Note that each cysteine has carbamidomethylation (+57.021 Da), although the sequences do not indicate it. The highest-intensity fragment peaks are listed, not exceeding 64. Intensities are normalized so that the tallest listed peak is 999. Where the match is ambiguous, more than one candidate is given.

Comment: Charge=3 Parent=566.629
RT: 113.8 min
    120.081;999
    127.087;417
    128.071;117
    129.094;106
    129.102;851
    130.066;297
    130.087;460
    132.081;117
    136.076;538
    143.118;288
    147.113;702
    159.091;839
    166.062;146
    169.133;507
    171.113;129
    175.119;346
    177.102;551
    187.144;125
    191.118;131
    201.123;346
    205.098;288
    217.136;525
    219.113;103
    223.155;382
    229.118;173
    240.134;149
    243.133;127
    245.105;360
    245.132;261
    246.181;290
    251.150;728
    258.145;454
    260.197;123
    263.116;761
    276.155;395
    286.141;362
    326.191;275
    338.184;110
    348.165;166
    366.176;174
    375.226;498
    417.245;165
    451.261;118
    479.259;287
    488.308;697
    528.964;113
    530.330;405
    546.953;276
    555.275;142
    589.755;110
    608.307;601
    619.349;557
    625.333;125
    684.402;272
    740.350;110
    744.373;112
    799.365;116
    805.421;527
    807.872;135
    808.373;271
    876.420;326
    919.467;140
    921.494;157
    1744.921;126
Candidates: {"HLDLEK(carb)NWMLVEK": "secure"}
Monoisotopic mass: 1696.8607 Da
Source protein: Adenosine kinase (ADK, P55263)
Location: 166-178
Order taken from the database: H1-L2
Annotated peaks: 129.102: y1-H2O+; 130.066: y2-NH3++; 130.087: y1-NH3+; 147.113: y1+; 159.091: imm. W; 201.123: LD-CO internal; 217.136: ML-CO internal; 223.155: a2+; 229.118: LD internal; 240.134: b4++; 243.133: LE internal; 245.132: ML internal; 251.150: b2+; 258.145: y2-H2O+; 276.155: y2+; 338.184: a3+; 348.165: b3-H2O+; 366.176: b3+; 375.226: y3+; 479.259: b4+; 488.308: y4+; 608.307: b5+; 619.349: y5+; 805.421: y6+; 876.420: b7-NH3+; 919.467: y7+

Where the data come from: Sample: Homo sapiens. Experimental condition: strain: LoVo. The enzyme used for digestion was trypsin. The technique used to fragment the peptides was HCD.